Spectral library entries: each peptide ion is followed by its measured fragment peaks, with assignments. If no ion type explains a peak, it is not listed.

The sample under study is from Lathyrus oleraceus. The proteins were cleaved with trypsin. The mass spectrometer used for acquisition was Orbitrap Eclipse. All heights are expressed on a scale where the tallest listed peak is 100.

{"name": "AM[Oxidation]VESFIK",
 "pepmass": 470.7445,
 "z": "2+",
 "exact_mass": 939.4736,
 "peak_list": [[84.044,7,"imm(E-H2O)"],[84.081,20,"imm(K-NH3)"],[86.096,100,"imm(L/I)"],[120.081,18,"imm(F)"],[129.102,30,"y1-H2O"],[130.086,27,"y1-NH3"],[147.113,41,"y1"],[155.081,23,"b2-CH4SO"],[219.080,25,"b2"],[260.197,20,"y2"],[298.140,8,"internal VES-H2O"],[316.151,12,"internal VES"],[318.149,4,"b3"],[346.140,9,"internal ESF-H2O"],[364.151,9,"internal ESF"],[403.227,27,"y7-CH4SO++"],[407.266,9,"y3"],[435.225,11,"y7++"],[438.745,43,"precursor-CH4SO++"],[463.220,11,"internal VESF"],[477.235,4,"internal ESFI"],[494.298,29,"y4"],[605.329,8,"y5-H2O"],[617.292,17,"b6-CH4SO"],[623.339,40,"y5"],[722.408,87,"y6"],[730.379,6,"b7-CH4SO"],[869.437,3,"y7"]]}
Confidence: near certain, 99%

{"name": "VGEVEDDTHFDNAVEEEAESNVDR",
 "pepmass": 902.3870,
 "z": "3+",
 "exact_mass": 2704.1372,
 "peak_list": [[157.097,15,"b2"],[175.119,23,"y1"],[187.071,9,"internal GE"],[201.124,7,"internal EV-CO"],[229.119,11,"internal EV"],[241.082,10,"internal EE-H2O"],[258.145,5,"a3"],[259.093,10,"internal EE"],[286.140,46,"b3"],[290.147,10,"y2"],[357.214,9,"a4"],[370.125,6,"internal EEE-H2O"],[385.209,10,"b4"],[388.136,6,"internal EEE"],[389.215,6,"y3"],[415.184,6,"internal GEVE"],[503.258,14,"y4"],[590.291,54,"y5"],[679.780,19,"b12++"],[706.294,7,"b13-H2O++"],[706.791,7,"b13-NH3++"],[715.299,41,"b13++"],[719.334,53,"y6"],[790.371,78,"y7"],[829.354,5,"b15++"],[919.412,55,"y8"],[930.903,6,"y16++"],[981.428,6,"y17++"],[982.413,7,"b9"],[1030.438,13,"y9-H2O"],[1048.455,63,"y9"],[1096.455,7,"y19++"],[1151.970,8,"y20-H2O++"],[1159.487,17,"y10-H2O"],[1160.977,17,"y20++"],[1177.497,100,"y10"],[1210.511,13,"y21++"],[1244.512,9,"b11"],[1276.566,23,"y11"],[1295.036,9,"y23-NH3++"],[1303.542,19,"y23++"],[1347.601,6,"y12"],[1358.550,8,"b12"],[1412.570,5,"b13-NH3"],[1429.587,32,"b13"],[1461.647,5,"y13"],[1528.653,16,"b14"],[1576.667,5,"y14"]]}
Confidence: near certain, 99%

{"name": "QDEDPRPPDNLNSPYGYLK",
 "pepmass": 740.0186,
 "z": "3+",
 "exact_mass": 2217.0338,
 "peak_list": [[129.102,5,"y1-H2O"],[130.086,5,"y1-NH3"],[136.075,8,"imm(Y)"],[147.113,8,"y1"],[226.083,8,"b2-H2O"],[227.066,9,"b2-NH3"],[244.093,7,"b2"],[245.077,4,"internal DE"],[254.161,8,"internal PR"],[260.198,5,"y2"],[318.146,4,"internal PYG"],[355.127,3,"b3-H2O"],[356.110,5,"b3-NH3"],[370.703,4,"y6++"],[423.262,3,"y3"],[470.153,29,"b4-H2O"],[480.283,6,"y4"],[488.164,3,"b4"],[563.294,10,"internal PRPPD"],[630.781,4,"b11-NH3++"],[643.347,3,"y5"],[677.338,13,"internal PRPPDN"],[724.293,11,"b6-NH3"],[734.018,18,"precursor-H2O+++"],[734.352,38,"precursor-NH3+++"],[827.432,16,"y7"],[857.442,13,"y15-NH3++"],[865.949,77,"y15++"],[866.451,100,"y15++ iso1"],[889.894,5,"b16-NH3++"],[923.455,4,"y16++"],[924.448,5,"y8-NH3"],[941.474,19,"y8"],[987.982,4,"y17++"],[988.482,6,"y17++ iso1"],[1033.426,4,"b9-NH3"],[1045.505,5,"y18++"],[1147.469,15,"b10-NH3"],[1168.607,4,"y10"],[1260.551,3,"b11-NH3"],[1477.735,3,"y13"]]}
Confidence: near certain, 99%

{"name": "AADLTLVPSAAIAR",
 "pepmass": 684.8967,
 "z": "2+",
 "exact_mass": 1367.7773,
 "peak_list": [[115.086,11,"a2"],[143.081,11,"b2"],[169.134,6,"internal VP-CO"],[175.119,14,"y1"],[187.144,8,"internal LT-CO"],[197.128,9,"internal VP"],[215.139,11,"internal LT"],[258.108,95,"b3"],[310.213,12,"internal LVP"],[312.155,17,"internal DLT-H2O"],[314.208,5,"internal TLV"],[327.169,9,"internal PSAA"],[330.164,10,"internal DLT"],[343.199,22,"a4"],[371.192,17,"b4"],[401.205,7,"internal ADLT"],[440.252,6,"internal PSAAI"],[443.252,5,"internal DLTL"],[444.246,6,"a5"],[454.230,48,"b5-H2O"],[472.241,27,"b5"],[557.328,6,"a6"],[567.314,36,"b6-H2O"],[585.325,18,"b6"],[588.347,5,"y6"],[666.384,9,"b7-H2O"],[667.387,14,"y7-H2O"],[668.378,10,"y7-NH3"],[784.468,100,"y8"],[897.552,65,"y9"],[998.599,39,"y10"]]}
Confidence: near certain, 99%

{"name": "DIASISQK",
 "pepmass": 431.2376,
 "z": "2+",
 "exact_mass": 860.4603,
 "peak_list": [[84.044,2,"imm(Q-NH3)"],[84.081,3,"imm(K-NH3)"],[86.096,19,"imm(L/I)"],[88.039,2,"a1"],[101.071,1,"imm(Q)"],[129.102,5,"y1-H2O"],[130.086,2,"y1-NH3"],[147.113,4,"y1"],[159.076,2,"internal AS"],[201.124,100,"a2"],[216.098,3,"internal SQ"],[229.119,8,"b2"],[257.161,3,"y2-H2O"],[258.145,5,"y2-NH3"],[275.172,4,"y2"],[300.156,1,"b3"],[344.193,1,"y3-H2O"],[345.178,2,"y3-NH3"],[359.194,3,"internal ASIS"],[362.204,17,"y3"],[475.289,5,"y4"],[562.321,12,"y5"],[615.347,4,"y6-H2O"],[616.331,2,"y6-NH3"],[633.358,39,"y6"]]}
Confidence: near certain, 99%